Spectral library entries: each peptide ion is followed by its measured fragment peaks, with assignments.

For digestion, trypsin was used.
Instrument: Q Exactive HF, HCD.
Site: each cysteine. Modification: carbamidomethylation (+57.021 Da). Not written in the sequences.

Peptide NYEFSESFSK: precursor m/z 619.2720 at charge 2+
(102.055, 109) <E immonium> / (107.050, 43) /
(119.049, 21) / (120.081, 210) <F immonium> /
(129.102, 110) <y1-H2O> / (130.086, 67) <y1-NH3> /
(134.060, 33) / (136.076, 697) <Y immonium> /
(146.060, 137) / (147.113, 130) <y1> /
(175.119, 26) / (188.071, 53) /
(191.081, 104) / (199.072, 35) <int SE-H2O> /
(205.097, 36) / (207.113, 29) <int FS-CO> /
(215.138, 21) / (216.134, 47) <y2-H2O> /
(217.081, 72) <int SE> / (232.108, 23) /
(233.092, 218) / (234.145, 202) <y2> /
(235.108, 50) <int FS> / (242.077, 82) /
(244.166, 145) / (249.123, 27) /
(250.119, 999) <a2> / (251.098, 56) /
(251.125, 64) / (261.087, 169) <b2-NH3> /
(265.119, 71) <int YE-CO> / (278.113, 279) <b2> /
(286.104, 42) <int SES-H2O> / (293.114, 66) <int YE> /
(304.113, 29) <int SES> / (340.170, 36) /
(345.212, 60) / (346.141, 73) <int EFS-H2O> /
(364.153, 24) <int EFS> / (372.122, 22) /
(373.104, 32) / (381.213, 101) <y3> /
(390.130, 34) <b3-NH3> / (407.156, 150) <b3> /
(423.242, 32) / (431.168, 53) /
(433.171, 52) / (450.234, 23) <y4-H2O> /
(451.183, 33) <int FSES> / (468.246, 184) <y4> /
(475.184, 31) / (506.224, 33) /
(562.219, 28) / (597.288, 78) <y5> /
(666.314, 20) <y6-H2O> / (684.320, 238) <y6> /
(710.388, 25) / (781.423, 21) /
(831.387, 400) <y7> / (942.418, 121) <y8-H2O> /
(960.430, 373) <y8> / (996.597, 21) /
(1123.482, 30) / (1133.473, 97)
P(correct): 0.99

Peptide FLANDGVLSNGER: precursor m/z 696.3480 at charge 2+
(120.081, 896) <F immonium> / (127.087, 67) /
(129.103, 51) / (133.044, 43) /
(134.681, 48) / (136.077, 86) /
(141.066, 49) / (147.113, 57) /
(147.869, 45) / (157.134, 353) <int LA-CO> /
(159.077, 71) / (166.088, 42) /
(175.120, 195) <y1> / (185.129, 371) <int LA> /
(186.087, 59) <int AN> / (198.590, 40) /
(201.123, 51) <int LS> / (214.083, 52) /
(230.077, 55) <int ND> / (233.165, 999) <a2> /
(242.150, 56) / (243.080, 41) /
(244.166, 136) / (246.090, 77) /
(261.160, 646) <b2> / (272.124, 133) <int DGV> /
(272.158, 60) / (292.130, 48) /
(332.197, 71) <b3> / (341.108, 52) /
(344.192, 47) / (358.133, 55) /
(361.188, 50) <y3> / (368.985, 44) /
(440.182, 46) / (475.227, 63) <y4> /
(544.243, 61) <b5-NH3> / (562.259, 304) <y5> /
(658.333, 54) / (660.340, 76) /
(675.343, 476) <y6> / (678.353, 77) /
(774.407, 104) <y7> / (831.434, 463) <y8> /
(845.432, 90) / (846.431, 100) /
(859.455, 99) / (860.462, 122) /
(861.466, 143) / (946.454, 248) <y9> /
(947.483, 96) / (1018.513, 80) /
(1030.559, 56) / (1031.537, 56) /
(1060.505, 354) <y10> / (1061.490, 127) /
(1114.504, 87) <y11-NH3> / (1118.595, 59) /
(1131.541, 628) <y11> / (1204.633, 82) /
(1205.626, 190) / (1276.659, 86)
P(correct): 0.99